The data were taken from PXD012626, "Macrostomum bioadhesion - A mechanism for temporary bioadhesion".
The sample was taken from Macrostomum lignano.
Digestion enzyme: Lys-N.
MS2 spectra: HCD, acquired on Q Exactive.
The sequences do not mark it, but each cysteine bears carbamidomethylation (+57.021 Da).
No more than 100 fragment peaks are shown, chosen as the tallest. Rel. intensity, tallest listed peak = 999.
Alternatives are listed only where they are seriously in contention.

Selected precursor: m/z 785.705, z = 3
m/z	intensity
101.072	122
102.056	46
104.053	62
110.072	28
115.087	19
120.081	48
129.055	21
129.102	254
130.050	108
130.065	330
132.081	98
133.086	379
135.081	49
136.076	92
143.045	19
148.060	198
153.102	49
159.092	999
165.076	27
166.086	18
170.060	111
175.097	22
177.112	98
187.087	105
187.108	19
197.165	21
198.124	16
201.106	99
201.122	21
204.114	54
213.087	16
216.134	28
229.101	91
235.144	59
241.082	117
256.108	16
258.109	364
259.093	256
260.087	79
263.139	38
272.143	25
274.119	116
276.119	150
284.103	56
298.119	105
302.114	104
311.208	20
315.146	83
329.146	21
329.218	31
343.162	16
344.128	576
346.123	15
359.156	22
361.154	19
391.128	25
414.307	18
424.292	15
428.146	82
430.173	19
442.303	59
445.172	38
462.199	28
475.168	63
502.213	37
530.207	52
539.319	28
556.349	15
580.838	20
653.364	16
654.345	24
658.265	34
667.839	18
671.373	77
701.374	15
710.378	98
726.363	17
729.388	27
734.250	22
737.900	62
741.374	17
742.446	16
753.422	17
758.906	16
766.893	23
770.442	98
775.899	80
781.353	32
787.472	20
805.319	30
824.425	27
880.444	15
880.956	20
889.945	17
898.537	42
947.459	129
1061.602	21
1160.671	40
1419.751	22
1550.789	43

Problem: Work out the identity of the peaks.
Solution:
* 148.060 = y1
* 276.119 = y2
* 462.199 = y3
* 805.319 = y6
* 216.134 = b2
* 329.218 = b3
* 442.303 = b4
* 556.349 = b5
* 671.373 = b6
* 770.442 = b7
* 898.537 = b8
* 1061.602 = b9
* 1160.671 = b10
* 580.838 = b10++
* 1419.751 = b13
* 710.378 = b13++
* 1550.789 = b14
* 775.899 = b14++
* 824.425 = b15++
* 889.945 = b16++
* 947.459 = b17++
* 130.050 = y1-H2O
* 258.109 = y2-H2O
* 259.093 = y2-NH3
* 445.172 = y3-NH3
* 198.124 = b2-H2O
* 311.208 = b3-H2O
* 424.292 = b4-H2O
* 539.319 = b5-NH3
* 653.364 = b6-H2O
* 654.345 = b6-NH3
* 753.422 = b7-NH3
* 701.374 = b13-H2O++
* 766.893 = b14-H2O++
* 414.307 = a4
* 742.446 = a7
* 187.108 = internal-VS
* 201.106 = internal-MP-CO
* 201.122 = internal-SL
* 229.101 = internal-MP
* 235.144 = internal-YV-CO
* 260.087 = internal-SGD
* 263.139 = internal-YV
* 274.119 = internal-DW-CO
* 302.114 = internal-DW
* 315.146 = internal-WQ
* 329.146 = internal-NDV
* 343.162 = internal-LND
* 344.128 = internal-DMP
* 359.156 = internal-VSGD
* 391.128 = internal-SGDM
* 430.173 = internal-DWQ
* 475.168 = internal-DMPM
* 530.207 = internal-PMDW
* 658.265 = internal-PMDWQ
* 101.072 = immonium Q
* 102.056 = immonium E
* 104.053 = immonium M
* 136.076 = immonium Y
* 159.092 = immonium W

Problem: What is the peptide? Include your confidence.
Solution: KSLLNDVKYVSGDMPMDWQE
Assignment confidence: 99%

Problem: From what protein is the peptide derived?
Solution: EF-hand domain-containing protein (A0A1I8HID1), residues 111 to 130; the same sequence is also encoded elsewhere (other genes: 3).

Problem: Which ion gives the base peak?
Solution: m/z 159.092 is immonium W: the immonium ion of tryptophan.

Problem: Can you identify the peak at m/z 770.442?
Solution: At m/z 770.442 the ion is b7, which denotes the first 7 residues (KSLLNDV), charge 1+.

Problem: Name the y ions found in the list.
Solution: y1, y2, y3 and y6.